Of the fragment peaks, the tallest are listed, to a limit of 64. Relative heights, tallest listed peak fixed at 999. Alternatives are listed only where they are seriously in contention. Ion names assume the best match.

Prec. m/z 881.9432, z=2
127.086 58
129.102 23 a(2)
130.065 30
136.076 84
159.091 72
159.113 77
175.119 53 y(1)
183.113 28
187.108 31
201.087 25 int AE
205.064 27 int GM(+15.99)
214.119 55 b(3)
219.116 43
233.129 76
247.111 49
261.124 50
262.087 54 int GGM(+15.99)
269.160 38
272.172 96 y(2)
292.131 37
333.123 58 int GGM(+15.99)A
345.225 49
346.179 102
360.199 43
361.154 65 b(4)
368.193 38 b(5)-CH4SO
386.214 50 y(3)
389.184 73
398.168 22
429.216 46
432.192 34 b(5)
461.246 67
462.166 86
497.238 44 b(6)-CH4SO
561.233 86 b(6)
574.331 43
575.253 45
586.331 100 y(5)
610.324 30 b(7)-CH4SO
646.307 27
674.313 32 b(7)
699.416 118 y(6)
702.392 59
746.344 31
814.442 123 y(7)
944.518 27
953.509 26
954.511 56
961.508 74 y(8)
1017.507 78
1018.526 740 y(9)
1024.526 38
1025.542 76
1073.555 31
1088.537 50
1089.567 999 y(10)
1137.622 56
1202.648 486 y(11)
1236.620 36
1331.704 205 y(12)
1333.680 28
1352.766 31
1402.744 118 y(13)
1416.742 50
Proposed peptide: VGGM(+15.99)AEIAGFDLSLNPR
Est. probability: 0.99
Other contenders: none in contention
Elemental formula: C76H123N21O25S
Calculated monoisotopic mass: 1761.8720 Da
Share of listed intensity explained: 66%
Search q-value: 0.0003
Species: Pseudomonas aeruginosa

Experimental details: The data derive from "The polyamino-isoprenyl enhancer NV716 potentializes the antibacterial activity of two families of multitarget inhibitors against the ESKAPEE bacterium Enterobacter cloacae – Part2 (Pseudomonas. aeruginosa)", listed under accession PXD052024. Biological source: Pseudomonas aeruginosa BWHPSA046. Conditions of this sample: strain: PAO1; material: total cell lysate; extract: streptavidin enrichment of desthiobiotin-clicked proteins. The enzyme used for digestion was trypsin. Which instrument? Q Exactive Plus. These are deconvoluted peaks, so an ion of higher charge, the precursor included, can appear at its 1+ m/z.